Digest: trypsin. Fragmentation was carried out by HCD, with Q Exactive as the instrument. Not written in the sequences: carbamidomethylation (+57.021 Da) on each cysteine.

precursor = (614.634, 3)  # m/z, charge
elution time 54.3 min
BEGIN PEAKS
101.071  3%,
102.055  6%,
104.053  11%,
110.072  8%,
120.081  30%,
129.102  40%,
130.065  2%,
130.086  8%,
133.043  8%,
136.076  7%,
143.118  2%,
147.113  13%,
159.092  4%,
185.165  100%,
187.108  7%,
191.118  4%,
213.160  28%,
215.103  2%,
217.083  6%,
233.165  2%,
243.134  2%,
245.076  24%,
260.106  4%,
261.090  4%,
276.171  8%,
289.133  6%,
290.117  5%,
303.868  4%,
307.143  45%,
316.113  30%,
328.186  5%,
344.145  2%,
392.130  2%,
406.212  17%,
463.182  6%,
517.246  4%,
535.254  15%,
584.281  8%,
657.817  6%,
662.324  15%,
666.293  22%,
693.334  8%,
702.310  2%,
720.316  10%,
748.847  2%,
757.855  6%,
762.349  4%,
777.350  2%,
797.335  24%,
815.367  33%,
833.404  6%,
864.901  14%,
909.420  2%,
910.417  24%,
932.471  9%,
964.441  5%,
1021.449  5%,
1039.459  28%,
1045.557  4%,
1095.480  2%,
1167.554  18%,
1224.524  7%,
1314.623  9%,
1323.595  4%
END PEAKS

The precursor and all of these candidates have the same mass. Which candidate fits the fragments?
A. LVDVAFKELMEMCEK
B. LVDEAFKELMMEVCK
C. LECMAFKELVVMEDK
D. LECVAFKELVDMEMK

B fits best. How many b and y ions does each candidate match? 6 for A, 20 for B, 3 for C and 3 for D.

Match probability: 99%
What each peak is:
- 102.055: imm E
- 104.053: imm M
- 120.081: imm F
- 129.102: y1-H2O
- 130.086: y1-NH3
- 133.043: imm C(cam)
- 147.113: y1
- 185.165: a2
- 187.108: int. VD-CO
- 213.160: b2
- 215.103: int. VD
- 217.083: int. DE-CO
- 243.134: int. EL
- 245.076: int. DE
- 260.106: int. VC
- 261.090: int. ME
- 276.171: int. FK
- 289.133: y2-H2O
- 290.117: y2-NH3
- 307.143: y2
- 316.113: int. DEA
- 328.186: b3
- 344.145: int. VDE
- 392.130: int. MME
- 406.212: y3
- 463.182: int. DEAF
- 517.246: y4-H2O
- 535.254: y4
- 584.281: y9++
- 657.817: y10++
- 666.293: y5
- 693.334: y11++
- 748.847: y12-H2O++
- 757.855: y12++
- 797.335: y6
- 815.367: y13++
- 864.901: y14++
- 910.417: y7
- 932.471: b8
- 1021.449: y8-H2O
- 1039.459: y8
- 1045.557: b9
- 1167.554: y9
- 1314.623: y10